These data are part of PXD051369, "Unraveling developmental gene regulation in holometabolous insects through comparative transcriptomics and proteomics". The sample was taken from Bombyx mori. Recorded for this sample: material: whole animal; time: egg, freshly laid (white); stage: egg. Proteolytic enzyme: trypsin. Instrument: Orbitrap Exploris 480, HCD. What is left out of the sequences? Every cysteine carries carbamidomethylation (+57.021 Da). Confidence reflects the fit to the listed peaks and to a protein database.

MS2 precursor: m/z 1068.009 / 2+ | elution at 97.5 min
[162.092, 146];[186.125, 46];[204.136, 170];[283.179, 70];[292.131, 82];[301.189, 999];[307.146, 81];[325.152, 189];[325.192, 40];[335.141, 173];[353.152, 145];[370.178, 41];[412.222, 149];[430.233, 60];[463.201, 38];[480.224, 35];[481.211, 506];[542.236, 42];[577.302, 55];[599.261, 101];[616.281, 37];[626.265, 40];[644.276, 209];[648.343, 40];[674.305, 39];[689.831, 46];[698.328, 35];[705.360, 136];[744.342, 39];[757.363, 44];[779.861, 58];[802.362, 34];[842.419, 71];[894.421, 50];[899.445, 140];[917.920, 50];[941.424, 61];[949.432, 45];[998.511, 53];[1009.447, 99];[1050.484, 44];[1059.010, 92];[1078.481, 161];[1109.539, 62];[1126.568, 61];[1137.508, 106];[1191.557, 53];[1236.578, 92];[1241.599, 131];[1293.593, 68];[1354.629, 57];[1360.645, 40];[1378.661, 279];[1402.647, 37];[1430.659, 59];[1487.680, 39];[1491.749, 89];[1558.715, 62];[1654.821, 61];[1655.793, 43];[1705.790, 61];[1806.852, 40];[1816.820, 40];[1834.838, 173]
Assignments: y2 (204.136), y3 (301.189), y4 (430.233), y5 (577.302), y6 (648.343), y7 (705.360), y8 (842.419), y9 (899.445), y10 (998.511), y11 (1126.568), y12 (1241.599), y13 (1378.661), y13++ (689.831), y14 (1491.749), y15 (1654.821), b2 (353.152), b3 (481.211), b4 (644.276), b5 (757.363), b6 (894.421), b7 (1009.447), b8 (1137.508), b9 (1236.578), b10 (1293.593), b11 (1430.659), b12 (1487.680), b12++ (744.342), b13 (1558.715), b13++ (779.861), b14 (1705.790), b15 (1834.838), b15++ (917.920), y2-H2O (186.125), y3-H2O (283.179), y4-H2O (412.222), y11-NH3 (1109.539), y13-H2O (1360.645), b2-H2O (335.141), b3-H2O (463.201), b4-H2O (626.265), b15-H2O (1816.820), a1 (162.092), a2 (325.152), a4 (616.281), p-H2O++ (1059.010), YQ internal (292.131), HDQV internal (480.224)
Interpretation: [Acetyl]-FYQYIHDQVGHGAFEPGK
Posterior probability: 80%
Neutral mass: 2134.003 Da